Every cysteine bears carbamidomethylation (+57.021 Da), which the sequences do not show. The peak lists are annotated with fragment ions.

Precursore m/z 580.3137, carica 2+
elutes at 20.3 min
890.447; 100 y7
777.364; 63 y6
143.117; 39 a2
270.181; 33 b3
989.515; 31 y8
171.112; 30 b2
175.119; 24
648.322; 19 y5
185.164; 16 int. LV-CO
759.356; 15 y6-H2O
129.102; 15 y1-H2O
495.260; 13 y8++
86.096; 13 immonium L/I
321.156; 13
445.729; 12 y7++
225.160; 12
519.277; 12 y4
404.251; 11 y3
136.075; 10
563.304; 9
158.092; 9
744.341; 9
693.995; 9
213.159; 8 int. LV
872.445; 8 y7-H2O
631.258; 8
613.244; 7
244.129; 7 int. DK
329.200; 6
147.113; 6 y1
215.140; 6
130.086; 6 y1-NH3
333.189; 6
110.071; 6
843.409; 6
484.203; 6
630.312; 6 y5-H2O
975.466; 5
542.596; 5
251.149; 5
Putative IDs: {"GLVLEEDKEK": 0.99}
Intensity explained: 74%; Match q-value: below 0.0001; Species: Toxoplasma gondii; Precursor neutral mass: 1158.613 Da

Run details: Sample organism: Toxoplasma gondii ME49. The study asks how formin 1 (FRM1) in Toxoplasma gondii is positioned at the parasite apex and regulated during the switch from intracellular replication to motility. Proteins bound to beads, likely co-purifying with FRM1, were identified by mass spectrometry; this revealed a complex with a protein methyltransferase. The sample: strain: ME49; extract: in-gel tryptic digest. Proteolysis was carried out with trypsin. Spectrometer: Orbitrap Eclipse.